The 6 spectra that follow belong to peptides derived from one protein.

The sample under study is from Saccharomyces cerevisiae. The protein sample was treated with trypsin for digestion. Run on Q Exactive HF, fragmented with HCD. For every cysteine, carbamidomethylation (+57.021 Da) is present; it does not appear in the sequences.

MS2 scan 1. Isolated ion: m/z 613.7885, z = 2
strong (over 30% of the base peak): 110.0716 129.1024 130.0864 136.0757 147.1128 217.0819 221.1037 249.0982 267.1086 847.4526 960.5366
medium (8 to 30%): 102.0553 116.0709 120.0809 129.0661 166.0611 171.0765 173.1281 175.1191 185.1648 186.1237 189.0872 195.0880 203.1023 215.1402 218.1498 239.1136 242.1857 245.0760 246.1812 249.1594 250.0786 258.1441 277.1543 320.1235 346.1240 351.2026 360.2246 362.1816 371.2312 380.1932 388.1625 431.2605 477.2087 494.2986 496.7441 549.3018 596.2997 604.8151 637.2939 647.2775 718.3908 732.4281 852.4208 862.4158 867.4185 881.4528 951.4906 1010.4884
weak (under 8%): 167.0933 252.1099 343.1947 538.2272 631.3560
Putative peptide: TDEYSHYLAK
Estimated confidence: 0.99
Competing matches: none found
Interpreted peaks: 147.11 y1, 218.15 y2, 494.30 y4, 631.36 y5, 718.39 y6, 881.45 y7, 1010.49 y8, 217.08 b2, 346.12 b3, 129.10 y1-H2O, 130.09 y1-NH3, 496.74 y8-H2O(2+), 189.09 a2, 388.16 YSH internal, 102.06 immonium E, 110.07 immonium H, 136.08 immonium Y

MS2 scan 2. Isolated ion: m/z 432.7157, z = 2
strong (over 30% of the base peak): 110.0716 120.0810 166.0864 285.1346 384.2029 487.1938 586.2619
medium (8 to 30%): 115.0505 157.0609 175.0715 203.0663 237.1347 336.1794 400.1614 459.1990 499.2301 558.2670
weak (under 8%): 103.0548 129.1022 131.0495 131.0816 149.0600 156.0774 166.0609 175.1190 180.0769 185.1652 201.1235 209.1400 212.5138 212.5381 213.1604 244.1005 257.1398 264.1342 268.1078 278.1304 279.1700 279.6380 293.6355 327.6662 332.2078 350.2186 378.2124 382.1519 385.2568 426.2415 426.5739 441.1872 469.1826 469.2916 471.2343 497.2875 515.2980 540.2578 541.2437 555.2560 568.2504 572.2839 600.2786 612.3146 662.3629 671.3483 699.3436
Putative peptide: SDFHVLF
Estimated confidence: 0.90
Competing matches: none found
Interpreted peaks: 166.09 y1, 279.17 y2, 515.30 y4, 662.36 y5, 203.07 b2, 487.19 b4, 244.10 b4(2+), 586.26 b5, 293.64 b5(2+), 699.34 b6, 497.29 y4-H2O, 469.18 b4-H2O, 568.25 b5-H2O, 175.07 a2, 459.20 a4, 558.27 a5, 671.35 a6, 185.17 VL-CO internal, 209.14 HV-CO internal, 213.16 VL internal, 237.13 HV internal, 257.14 FH-CO internal, 285.13 FH internal, 350.22 HVL internal, 384.20 FHV internal, 400.16 DFH internal, 499.23 DFHV internal, 110.07 immonium H, 120.08 immonium F

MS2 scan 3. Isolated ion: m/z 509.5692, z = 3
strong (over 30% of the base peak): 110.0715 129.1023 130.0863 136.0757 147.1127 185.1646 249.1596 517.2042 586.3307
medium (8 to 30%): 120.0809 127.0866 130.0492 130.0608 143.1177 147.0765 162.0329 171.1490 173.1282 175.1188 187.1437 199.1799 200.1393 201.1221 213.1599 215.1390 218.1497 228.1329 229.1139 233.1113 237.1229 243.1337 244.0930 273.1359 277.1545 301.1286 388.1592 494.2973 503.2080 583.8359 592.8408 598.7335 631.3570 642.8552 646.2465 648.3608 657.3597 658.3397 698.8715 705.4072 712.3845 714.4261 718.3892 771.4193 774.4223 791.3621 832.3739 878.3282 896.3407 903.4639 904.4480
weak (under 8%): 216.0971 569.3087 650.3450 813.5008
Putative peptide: HYTDEYSHYLAK
Estimated confidence: 0.99
Competing matches: none found
Interpreted peaks: 147.11 y1, 218.15 y2, 494.30 y4, 631.36 y5, 718.39 y6, 301.13 b2, 517.20 b4, 646.25 b5, 896.34 b7, 598.73 b9(2+), 129.10 y1-H2O, 130.09 y1-NH3, 200.14 y2-H2O, 201.12 y2-NH3, 878.33 b7-H2O, 273.14 a2, 388.16 YSH internal, 110.07 immonium H, 136.08 immonium Y

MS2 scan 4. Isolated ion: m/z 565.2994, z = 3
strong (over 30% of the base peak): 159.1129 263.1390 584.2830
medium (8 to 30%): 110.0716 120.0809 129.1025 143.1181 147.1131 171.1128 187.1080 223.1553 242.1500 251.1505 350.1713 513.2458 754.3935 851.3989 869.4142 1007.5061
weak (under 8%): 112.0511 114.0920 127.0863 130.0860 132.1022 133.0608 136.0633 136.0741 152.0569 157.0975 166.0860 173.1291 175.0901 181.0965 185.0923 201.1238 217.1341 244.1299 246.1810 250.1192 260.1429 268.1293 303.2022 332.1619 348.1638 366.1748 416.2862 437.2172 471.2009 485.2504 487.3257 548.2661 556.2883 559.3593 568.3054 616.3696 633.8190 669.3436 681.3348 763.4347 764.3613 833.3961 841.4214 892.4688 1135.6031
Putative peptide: SVGIAMKDEFEALGVK
Estimated confidence: 0.99
Competing matches: none found
Interpreted peaks: 147.11 y1, 246.18 y2, 303.20 y3, 416.29 y4, 487.33 y5, 616.37 y6, 763.43 y7, 892.47 y8, 1007.51 y9, 1135.60 y10, 568.31 y10(2+), 633.82 y11(2+), 669.34 y12(2+), 754.39 y14(2+), 187.11 b2, 244.13 b3, 129.10 y1-H2O, 130.09 y1-NH3, 159.11 a2, 242.15 GIA internal, 120.08 immonium F

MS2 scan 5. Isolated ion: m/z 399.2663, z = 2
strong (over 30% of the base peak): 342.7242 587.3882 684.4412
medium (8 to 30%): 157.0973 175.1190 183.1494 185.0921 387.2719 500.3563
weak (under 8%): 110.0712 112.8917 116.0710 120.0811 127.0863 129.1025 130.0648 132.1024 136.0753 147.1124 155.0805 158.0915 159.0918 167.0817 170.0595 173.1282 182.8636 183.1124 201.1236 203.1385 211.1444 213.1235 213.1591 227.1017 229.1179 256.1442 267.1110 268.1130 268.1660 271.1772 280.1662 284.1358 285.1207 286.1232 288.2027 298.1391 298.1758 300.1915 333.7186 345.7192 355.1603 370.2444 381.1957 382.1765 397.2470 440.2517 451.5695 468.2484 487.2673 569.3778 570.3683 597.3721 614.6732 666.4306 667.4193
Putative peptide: LPSLVLR
Estimated confidence: 0.99
Competing matches: none found
Interpreted peaks: 175.12 y1, 288.20 y2, 387.27 y3, 500.36 y4, 587.39 y5, 684.44 y6, 342.72 y6(2+), 211.14 b2, 298.18 b3, 158.09 y1-NH3, 271.18 y2-NH3, 370.24 y3-NH3, 569.38 y5-H2O, 666.43 y6-H2O, 667.42 y6-NH3, 333.72 y6-H2O(2+), 280.17 b3-H2O, 183.15 a2, 157.10 PS-CO internal, 167.08 PS-H2O internal, 173.13 SL-CO internal, 183.11 SL-H2O internal, 185.09 PS internal, 201.12 SL internal, 213.16 LV internal, 300.19 SLV internal, 397.25 PSLV internal

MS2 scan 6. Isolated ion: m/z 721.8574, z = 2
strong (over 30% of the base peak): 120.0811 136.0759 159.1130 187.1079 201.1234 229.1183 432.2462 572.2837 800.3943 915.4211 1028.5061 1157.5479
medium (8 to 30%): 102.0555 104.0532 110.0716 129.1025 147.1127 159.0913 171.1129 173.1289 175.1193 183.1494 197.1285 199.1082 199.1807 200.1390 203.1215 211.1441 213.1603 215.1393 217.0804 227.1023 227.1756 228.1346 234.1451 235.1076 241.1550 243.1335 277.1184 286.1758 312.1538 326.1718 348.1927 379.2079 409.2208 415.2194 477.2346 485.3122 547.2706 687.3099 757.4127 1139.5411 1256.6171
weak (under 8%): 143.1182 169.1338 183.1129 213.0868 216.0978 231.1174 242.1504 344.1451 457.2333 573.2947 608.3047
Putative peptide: SVVEIDLDYSFR
Estimated confidence: 0.90
Competing matches: none found
Interpreted peaks: 175.12 y1, 409.22 y3, 572.28 y4, 687.31 y5, 800.39 y6, 915.42 y7, 1028.51 y8, 1157.55 y9, 1256.62 y10, 187.11 b2, 286.18 b3, 415.22 b4, 1139.54 y9-H2O, 159.11 a2, 201.12 VE-CO internal, 215.14 EI-CO internal, 229.12 VE internal, 235.11 SF internal, 243.13 EI internal, 344.15 DLD internal, 457.23 VEID internal, 102.06 immonium E, 120.08 immonium F, 136.08 immonium Y

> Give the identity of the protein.
Multifunctional protein URA2 (URA2, P07259).